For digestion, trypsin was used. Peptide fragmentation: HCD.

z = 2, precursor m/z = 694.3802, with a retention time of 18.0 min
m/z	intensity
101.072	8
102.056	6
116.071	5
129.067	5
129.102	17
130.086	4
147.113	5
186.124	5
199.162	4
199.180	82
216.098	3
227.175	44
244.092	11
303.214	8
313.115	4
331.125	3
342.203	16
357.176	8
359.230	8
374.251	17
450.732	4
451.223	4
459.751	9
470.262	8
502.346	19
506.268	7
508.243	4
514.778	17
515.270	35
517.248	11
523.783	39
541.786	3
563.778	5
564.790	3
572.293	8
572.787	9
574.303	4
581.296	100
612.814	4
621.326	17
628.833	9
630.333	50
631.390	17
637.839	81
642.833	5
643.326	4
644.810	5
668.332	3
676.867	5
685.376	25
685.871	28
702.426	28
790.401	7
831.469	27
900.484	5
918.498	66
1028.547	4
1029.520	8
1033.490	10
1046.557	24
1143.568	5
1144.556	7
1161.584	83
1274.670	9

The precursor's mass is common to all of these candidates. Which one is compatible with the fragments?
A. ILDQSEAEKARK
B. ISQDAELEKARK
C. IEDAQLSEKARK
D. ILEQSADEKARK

Option A.

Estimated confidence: almost certain
What each peak is: 581.296 = y10++; 1161.584 = y10; 199.180 = a2; 637.839 = y11++; 918.498 = y8; 227.175 = b2; 523.783 = y9++; 515.270 = y9-NH3++; 702.426 = y6; 685.871 = p-NH3++; 831.469 = y7; 685.376 = p-H2O++; 1046.557 = y9; 502.346 = y4; 621.326 = b11++; 514.778 = y9-H2O++; 631.390 = y5; 129.102 = y1-H2O; 374.251 = y3; 342.203 = b3; 244.092 = int. DQ; 572.787 = y10-NH3++; 628.833 = y11-H2O++; 459.751 = y8++; 1274.670 = y11; 303.214 = y2; 101.072 = imm. Q; 357.176 = int. LDQ; 572.293 = y10-H2O++; 470.262 = b4; 1144.556 = y10-NH3; 102.056 = imm. E; 147.113 = y1; 900.484 = y8-H2O; 1143.568 = y10-H2O; 612.814 = b11-NH3++; 130.086 = y1-NH3; 1028.547 = y9-H2O; 313.115 = int. DQS-H2O; 331.125 = int. DQS; 216.098 = int. QS